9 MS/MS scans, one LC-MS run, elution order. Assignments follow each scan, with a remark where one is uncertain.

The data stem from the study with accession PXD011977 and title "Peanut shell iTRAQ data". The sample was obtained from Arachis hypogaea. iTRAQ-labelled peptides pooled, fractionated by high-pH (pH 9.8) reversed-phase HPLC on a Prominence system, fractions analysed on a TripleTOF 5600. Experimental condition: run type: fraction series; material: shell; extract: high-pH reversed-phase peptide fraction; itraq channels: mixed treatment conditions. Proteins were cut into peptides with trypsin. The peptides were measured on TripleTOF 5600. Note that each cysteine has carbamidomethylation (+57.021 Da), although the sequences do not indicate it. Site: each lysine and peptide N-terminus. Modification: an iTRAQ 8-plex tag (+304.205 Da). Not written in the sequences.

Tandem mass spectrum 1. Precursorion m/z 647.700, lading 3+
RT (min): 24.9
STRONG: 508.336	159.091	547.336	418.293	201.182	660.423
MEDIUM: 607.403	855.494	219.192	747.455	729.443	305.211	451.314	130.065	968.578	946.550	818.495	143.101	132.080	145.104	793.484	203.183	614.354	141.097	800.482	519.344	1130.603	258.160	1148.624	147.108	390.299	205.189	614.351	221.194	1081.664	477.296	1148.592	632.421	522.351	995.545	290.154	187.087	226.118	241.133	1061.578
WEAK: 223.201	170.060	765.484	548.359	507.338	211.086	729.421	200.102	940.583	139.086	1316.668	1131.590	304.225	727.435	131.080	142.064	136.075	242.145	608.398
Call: IEISAQN[Deamidated]SWVGK (99%)
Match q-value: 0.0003
Peak assignments: 451.314 -> y1, 508.336 -> y2, 607.403 -> y3, 793.484 -> y4, 995.545 -> y6, 418.293 -> b1, 547.336 -> b2, 660.423 -> b3, 747.455 -> b4, 818.495 -> b5, 946.550 -> b6, 1061.578 -> b7, 1148.624 -> b8, 729.443 -> b4-18, 800.482 -> b5-18, 1130.603 -> b8-18, 1131.590 -> b8-17, 1316.668 -> b9-18, 390.299 -> a1, 519.344 -> a2, 632.421 -> a3, 200.102 -> internal AQ, 159.091 -> W immonium, 305.211 -> whole tag

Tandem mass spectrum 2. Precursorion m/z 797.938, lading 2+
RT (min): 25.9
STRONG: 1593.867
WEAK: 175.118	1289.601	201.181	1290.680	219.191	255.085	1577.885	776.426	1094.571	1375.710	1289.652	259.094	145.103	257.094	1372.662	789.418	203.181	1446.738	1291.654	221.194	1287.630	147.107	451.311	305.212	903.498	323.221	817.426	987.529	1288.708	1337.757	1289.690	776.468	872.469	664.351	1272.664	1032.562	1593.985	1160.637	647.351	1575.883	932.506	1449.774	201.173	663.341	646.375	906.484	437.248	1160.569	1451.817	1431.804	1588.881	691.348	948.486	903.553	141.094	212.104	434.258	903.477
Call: EQEGSLPNFLR at M+1 (40%); another sequence or form (60%)
Peak assignments: 175.118 -> y1, 646.375 -> y5, 903.498 -> y8, 1032.562 -> y9, 434.258 -> b1, 691.348 -> b3, 948.486 -> b6, 1289.652 -> b9-17, 305.212 -> whole tag

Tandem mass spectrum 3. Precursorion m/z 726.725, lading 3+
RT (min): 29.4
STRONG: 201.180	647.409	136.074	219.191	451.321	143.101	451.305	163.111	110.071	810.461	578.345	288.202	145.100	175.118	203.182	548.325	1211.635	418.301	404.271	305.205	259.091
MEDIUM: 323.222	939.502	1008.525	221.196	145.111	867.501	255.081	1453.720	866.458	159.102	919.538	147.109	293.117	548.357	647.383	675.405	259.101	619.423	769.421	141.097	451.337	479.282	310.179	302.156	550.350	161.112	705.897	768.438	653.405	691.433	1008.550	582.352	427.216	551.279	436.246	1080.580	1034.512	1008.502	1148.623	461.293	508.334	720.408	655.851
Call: VSGVYESANVVDAMK at M+1 (98%)
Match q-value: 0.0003
Peak assignments: 451.321 -> y1, 582.352 -> y2, 653.405 -> y3, 768.438 -> y4, 867.501 -> y5, 548.325 -> b3, 647.409 -> b4, 810.461 -> b5, 939.502 -> b6, 1211.635 -> b9, 1008.525 -> b7-18, 720.408 -> prec-18^3, 136.074 -> Y immonium

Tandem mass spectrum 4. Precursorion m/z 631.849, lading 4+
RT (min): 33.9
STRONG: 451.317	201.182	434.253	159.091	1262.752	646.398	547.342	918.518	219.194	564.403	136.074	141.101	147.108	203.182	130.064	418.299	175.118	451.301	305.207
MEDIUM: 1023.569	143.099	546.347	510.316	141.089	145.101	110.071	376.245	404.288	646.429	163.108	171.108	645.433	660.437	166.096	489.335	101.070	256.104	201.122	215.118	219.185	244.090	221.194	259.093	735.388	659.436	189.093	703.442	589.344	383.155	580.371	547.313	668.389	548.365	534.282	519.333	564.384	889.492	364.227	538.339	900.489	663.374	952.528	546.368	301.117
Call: ELVGSQIAGDQVAN[Deamidated]SWIK (75%); another sequence or form (25%)
Peak assignments: 451.317 -> y1, 564.403 -> y2, 952.528 -> y5, 1023.569 -> y6, 434.253 -> b1, 547.342 -> b2, 646.398 -> b3, 703.442 -> b4, 918.518 -> b6, 244.090 -> internal AGD, 101.070 -> Q immonium, 159.091 -> W immonium

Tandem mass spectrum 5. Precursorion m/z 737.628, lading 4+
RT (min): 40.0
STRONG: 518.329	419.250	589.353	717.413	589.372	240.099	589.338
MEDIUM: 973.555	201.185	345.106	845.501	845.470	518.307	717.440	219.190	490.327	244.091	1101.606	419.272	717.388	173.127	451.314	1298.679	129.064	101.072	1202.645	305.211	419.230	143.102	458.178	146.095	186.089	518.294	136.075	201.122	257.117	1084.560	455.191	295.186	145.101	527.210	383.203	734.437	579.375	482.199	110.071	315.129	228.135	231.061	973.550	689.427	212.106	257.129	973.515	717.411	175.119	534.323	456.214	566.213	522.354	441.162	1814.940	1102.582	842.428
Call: NVAQQQQTGGAADQLASLSLNDNLVS at M+1 (30%); NVAQQQQTGGAADQLASLSLN[Deamidated]DNLVS (30%); NVAQQQQTGGAADQLASLSLNDN[Deamidated]LVS (30%); another sequence or form (10%)
Peak assignments (top candidate): 419.250 -> b1, 518.329 -> b2, 589.353 -> b3, 717.413 -> b4, 845.470 -> b5, 973.550 -> b6, 1101.606 -> b7, 1202.645 -> b8, 1814.940 -> b15, 1084.560 -> b7-17, 1298.679 -> b10-18, 490.327 -> a2, 689.427 -> a4, 186.089 -> internal GGA, 315.129 -> internal ADQ, 101.072 -> Q immonium, 305.211 -> whole tag

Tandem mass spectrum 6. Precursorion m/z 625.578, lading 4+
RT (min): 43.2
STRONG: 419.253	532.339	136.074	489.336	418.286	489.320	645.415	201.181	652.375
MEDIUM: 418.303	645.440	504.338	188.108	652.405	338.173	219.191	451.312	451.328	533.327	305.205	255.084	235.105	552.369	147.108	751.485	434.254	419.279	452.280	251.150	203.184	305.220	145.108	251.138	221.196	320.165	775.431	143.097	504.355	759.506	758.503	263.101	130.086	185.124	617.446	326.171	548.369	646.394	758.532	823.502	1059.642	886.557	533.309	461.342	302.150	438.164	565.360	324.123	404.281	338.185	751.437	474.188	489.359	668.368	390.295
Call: LAYVALDFDQEM[Oxidation]ETTK at M+1 (25%); another sequence or form (75%)
Peak assignments: 451.312 -> y1, 552.369 -> y2, 418.303 -> b1, 489.336 -> b2, 652.405 -> b3, 390.295 -> a1, 461.342 -> a2, 136.074 -> Y immonium

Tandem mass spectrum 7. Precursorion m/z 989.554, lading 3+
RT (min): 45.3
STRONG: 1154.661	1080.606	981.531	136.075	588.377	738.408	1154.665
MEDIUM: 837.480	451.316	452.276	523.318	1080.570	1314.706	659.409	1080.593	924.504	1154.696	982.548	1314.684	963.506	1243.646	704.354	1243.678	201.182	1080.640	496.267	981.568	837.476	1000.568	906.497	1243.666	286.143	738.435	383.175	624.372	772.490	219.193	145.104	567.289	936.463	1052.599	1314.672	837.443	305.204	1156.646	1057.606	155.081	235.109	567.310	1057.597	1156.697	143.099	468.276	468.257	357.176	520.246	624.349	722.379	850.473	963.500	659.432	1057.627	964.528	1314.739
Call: FATNVSGVYAIGDVIPGPMLAHK at M+1 (99%)
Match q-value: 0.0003
Peak assignments: 451.316 -> y1, 588.377 -> y2, 659.409 -> y3, 772.490 -> y4, 1057.606 -> y7, 1154.665 -> y8, 452.276 -> b1, 523.318 -> b2, 624.372 -> b3, 738.408 -> b4, 837.476 -> b5, 924.504 -> b6, 981.531 -> b7, 1080.593 -> b8, 1243.666 -> b9, 1314.706 -> b10, 906.497 -> b6-18, 963.506 -> b7-18, 1052.599 -> a8, 155.081 -> internal PG, 235.109 -> internal YA, 357.176 -> internal AIGD, 383.175 -> internal PGPM, 136.075 -> Y immonium

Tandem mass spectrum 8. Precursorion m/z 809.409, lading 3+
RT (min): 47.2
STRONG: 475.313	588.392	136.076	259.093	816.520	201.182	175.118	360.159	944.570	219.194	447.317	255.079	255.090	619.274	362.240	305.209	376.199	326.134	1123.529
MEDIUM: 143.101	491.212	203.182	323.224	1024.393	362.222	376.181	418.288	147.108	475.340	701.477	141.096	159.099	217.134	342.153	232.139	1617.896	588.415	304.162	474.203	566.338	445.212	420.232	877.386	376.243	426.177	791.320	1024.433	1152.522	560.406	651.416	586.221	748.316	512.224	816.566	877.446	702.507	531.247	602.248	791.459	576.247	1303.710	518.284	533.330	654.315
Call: GIIIDQPFDVFEEQNSN[Deamidated]R (90%); GIIIDQPFDVFEEQN[Deamidated]SNR (10%)
Peak assignments (top candidate): 175.118 -> y1, 491.212 -> y4, 619.274 -> y5, 748.316 -> y6, 1024.433 -> y8, 362.240 -> b1, 475.313 -> b2, 588.392 -> b3, 701.477 -> b4, 816.520 -> b5, 944.570 -> b6, 1303.710 -> b9, 360.159 -> y3-17, 474.203 -> y4-17, 602.248 -> y5-17, 447.317 -> a2, 560.406 -> a3, 376.181 -> internal VFE, 305.209 -> whole tag

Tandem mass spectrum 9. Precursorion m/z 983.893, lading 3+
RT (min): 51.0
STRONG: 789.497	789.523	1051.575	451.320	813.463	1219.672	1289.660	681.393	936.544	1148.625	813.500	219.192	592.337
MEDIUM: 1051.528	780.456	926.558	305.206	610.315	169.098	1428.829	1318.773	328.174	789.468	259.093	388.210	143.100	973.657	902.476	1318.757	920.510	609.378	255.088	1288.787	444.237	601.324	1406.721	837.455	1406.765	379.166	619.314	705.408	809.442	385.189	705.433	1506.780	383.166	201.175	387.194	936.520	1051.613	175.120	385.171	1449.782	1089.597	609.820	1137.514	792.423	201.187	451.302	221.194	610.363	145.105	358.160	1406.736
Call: ASEISQSQTAVIGPFTVLGFGTK at M+3 (75%); another sequence or form (25%)
Peak assignments: 451.320 -> y1, 609.378 -> y3, 813.463 -> y5, 926.558 -> y6, 705.408 -> b4, 920.510 -> b6, 1406.736 -> b11, 902.476 -> b6-18, 1289.660 -> b10-18